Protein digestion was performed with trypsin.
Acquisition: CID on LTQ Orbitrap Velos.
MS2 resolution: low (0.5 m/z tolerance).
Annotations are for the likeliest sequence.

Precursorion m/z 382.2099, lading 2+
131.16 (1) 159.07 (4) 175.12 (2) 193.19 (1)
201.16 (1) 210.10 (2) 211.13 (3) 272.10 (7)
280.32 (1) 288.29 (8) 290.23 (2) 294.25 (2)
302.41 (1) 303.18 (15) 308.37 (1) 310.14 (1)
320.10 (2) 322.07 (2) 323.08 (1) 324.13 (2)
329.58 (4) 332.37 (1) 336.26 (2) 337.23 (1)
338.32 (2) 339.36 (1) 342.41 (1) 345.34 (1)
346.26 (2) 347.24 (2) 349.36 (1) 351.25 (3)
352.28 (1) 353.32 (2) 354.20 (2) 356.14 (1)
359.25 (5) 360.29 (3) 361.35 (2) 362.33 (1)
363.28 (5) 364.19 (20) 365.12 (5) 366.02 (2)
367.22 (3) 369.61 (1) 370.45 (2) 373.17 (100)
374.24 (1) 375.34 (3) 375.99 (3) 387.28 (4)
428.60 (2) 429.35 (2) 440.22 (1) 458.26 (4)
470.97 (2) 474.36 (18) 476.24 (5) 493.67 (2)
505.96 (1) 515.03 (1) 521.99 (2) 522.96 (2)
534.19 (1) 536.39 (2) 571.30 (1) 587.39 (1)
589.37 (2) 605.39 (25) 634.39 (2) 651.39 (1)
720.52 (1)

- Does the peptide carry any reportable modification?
  None.

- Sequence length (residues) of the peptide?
  Residues: 7.

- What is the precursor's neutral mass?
  A neutral mass of 762.405 Da follows from (m/z − 1.00728) × 2.

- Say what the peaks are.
  159.07: b2, 175.12: y1, 272.10: b3-18, 288.29: y2, 303.18: y5^2, 359.25: b4-18, 373.17: prec-18^2, 387.28: y3, 458.26: b5-18, 474.36: y4, 476.24: b5, 605.39: y5

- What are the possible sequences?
  GTMSVIR
Conf.: firm, 99%

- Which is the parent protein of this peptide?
  Phosphonate ABC transporter, permease protein PhnE (phnE, A0A6C0UNJ0), residues 146 to 152.

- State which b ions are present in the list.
  b2 and b5.